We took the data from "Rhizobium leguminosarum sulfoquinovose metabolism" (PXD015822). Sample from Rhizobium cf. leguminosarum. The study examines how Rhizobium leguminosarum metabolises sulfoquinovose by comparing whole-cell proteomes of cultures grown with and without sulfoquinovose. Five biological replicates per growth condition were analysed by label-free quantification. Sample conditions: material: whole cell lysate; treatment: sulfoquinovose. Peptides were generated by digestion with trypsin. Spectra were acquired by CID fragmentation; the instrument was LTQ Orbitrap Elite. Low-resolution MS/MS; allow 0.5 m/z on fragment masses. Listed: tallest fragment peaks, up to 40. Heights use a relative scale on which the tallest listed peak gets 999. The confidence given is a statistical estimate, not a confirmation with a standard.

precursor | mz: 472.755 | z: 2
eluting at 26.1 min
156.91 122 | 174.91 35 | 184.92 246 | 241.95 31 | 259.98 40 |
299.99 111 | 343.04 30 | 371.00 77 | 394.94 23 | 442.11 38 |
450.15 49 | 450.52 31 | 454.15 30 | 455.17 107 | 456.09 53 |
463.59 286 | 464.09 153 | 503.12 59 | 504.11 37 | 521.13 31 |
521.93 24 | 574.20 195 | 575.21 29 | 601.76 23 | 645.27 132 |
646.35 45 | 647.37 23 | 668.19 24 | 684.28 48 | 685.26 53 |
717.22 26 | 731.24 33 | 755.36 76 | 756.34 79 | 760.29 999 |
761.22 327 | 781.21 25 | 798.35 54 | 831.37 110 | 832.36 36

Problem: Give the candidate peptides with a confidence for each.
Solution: LADAANELK (99%)

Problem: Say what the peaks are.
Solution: a2 = 156.91, b2 = 184.92, y2 = 259.98, b3 = 299.99, b5 = 442.11, parent-H2O++ = 463.59, y4 = 503.12, y5 = 574.20, y5 isotope = 575.21, y6 = 645.27, y6 isotope = 646.35, b7-NH3 = 668.19, b7 = 685.26, y7 = 760.29, y7 isotope = 761.22, b8-NH3 = 781.21, b8 = 798.35, y8 = 831.37, y8 isotope = 832.36

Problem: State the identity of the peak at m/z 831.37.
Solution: The annotation at m/z 831.37 is y8, which stands for the last 8 residues (ADAANELK), charge 1+.

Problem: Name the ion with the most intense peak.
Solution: What appears at m/z 760.29 is y7, namely the last 7 residues (DAANELK), charge 1+.